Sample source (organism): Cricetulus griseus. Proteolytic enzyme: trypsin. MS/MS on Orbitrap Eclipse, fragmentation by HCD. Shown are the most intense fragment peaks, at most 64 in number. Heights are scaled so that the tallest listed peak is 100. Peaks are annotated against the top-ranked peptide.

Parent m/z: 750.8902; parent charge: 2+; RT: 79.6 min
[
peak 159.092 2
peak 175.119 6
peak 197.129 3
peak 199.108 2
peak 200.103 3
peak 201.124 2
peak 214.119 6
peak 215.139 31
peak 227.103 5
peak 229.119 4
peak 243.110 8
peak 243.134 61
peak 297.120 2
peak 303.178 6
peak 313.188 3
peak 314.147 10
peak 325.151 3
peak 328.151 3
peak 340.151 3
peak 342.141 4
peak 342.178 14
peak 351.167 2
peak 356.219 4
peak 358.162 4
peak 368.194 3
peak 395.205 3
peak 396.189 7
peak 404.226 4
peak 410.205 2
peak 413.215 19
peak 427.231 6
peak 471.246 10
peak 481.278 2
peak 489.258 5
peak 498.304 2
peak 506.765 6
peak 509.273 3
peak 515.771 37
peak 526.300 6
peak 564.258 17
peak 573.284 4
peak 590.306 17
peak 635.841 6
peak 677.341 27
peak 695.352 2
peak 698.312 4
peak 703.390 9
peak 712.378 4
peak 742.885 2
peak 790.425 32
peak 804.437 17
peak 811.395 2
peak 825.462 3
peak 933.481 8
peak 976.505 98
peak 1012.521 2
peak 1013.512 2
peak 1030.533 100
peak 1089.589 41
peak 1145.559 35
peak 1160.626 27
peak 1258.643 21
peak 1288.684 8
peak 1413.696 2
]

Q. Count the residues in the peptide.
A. 12 amino acid residues.

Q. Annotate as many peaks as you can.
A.
ion	m/z
y1	175.12
y2	303.18
y3	489.26
y4	590.31
y5	703.39
y6	804.44
y7	933.48
y8	1030.53
y8++	515.77
y9	1145.56
y9++	573.28
y10	1258.64
b2	243.13
b3	356.22
b4	471.25
b9	1012.52
y8-NH3	1013.51
y8-H2O++	506.77
a2	215.14
int PE-CO	199.11
int ID-CO	201.12
int PE	227.10
int ID	229.12
int PET	328.15
int EID-H2O	340.15
int EID	358.16
immonium W	159.09

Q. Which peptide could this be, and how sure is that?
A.
* LEIDPETITWQR	very high, 99%
Probable second peptide in the scan: VNQAIWLLC(+57.02)TGAR (2+, m/z 751.40): b2 214.12, b3 342.18, y4 404.23, b4 413.22, b5 526.30, y5 564.26, y6 677.34, b6 712.38, y7 790.43, b7 825.46, y8 976.51, y9 1089.59, y10 1160.63, y11 1288.68